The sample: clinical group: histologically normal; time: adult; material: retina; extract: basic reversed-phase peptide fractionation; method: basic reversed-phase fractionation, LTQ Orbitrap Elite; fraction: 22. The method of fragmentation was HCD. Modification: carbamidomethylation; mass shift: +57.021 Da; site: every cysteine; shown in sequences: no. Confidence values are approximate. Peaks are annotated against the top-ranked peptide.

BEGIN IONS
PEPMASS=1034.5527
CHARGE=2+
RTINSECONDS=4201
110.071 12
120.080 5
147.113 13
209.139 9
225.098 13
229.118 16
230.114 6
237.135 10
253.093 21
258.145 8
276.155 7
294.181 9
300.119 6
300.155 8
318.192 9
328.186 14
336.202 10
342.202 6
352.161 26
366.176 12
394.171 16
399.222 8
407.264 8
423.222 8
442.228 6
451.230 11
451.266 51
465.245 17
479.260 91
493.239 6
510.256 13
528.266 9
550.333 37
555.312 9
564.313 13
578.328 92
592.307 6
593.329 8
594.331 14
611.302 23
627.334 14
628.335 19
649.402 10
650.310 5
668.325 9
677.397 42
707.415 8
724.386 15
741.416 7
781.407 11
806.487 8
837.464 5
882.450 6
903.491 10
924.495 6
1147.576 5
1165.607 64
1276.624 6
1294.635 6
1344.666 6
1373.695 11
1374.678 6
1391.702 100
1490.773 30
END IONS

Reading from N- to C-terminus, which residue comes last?
K, that is, lysine.

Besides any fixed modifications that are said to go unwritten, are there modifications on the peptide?
Nope.

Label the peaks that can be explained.
y1 +K = 147.113, y2 +E = 276.155, y3 +F = 423.222, y4 +S = 510.256, y5 +T = 611.302, y6 +L = 724.386, y7 +L = 837.464, y8 +S = 924.495, y11 +PGS = 1165.607, y13 +PE = 1391.702, y14 +V = 1490.773, b3 +IID = 342.202, b4 +H = 479.260, b5 +V = 578.328, b6 +V = 677.397, b8 +PE = 903.491, y2-18 = 258.145, y13-18 = 1373.695, y13-17 = 1374.678, a4 = 451.266, a5 = 550.333, a6 = 649.402, internal HV-28 = 209.139, internal DH-28 = 225.098, internal ID = 229.118, internal HV = 237.135, internal DH = 253.093, internal HVV = 336.202, internal DHV = 352.161, internal IDH = 366.176, internal PGSSL = 442.228, internal DHVV = 451.230, internal IDHV = 465.245, internal PGSSLL = 555.312, H immonium = 110.071, F immonium = 120.080

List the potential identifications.
IIDHVVPEPGSSLLTSFEK
Estimated confidence: firm

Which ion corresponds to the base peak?
m/z 1391.702, ion y13, the last 13 residues (PEPGSSLLTSFEK), charge 1+.

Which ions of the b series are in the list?
b3, b4, b5, b6 and b8.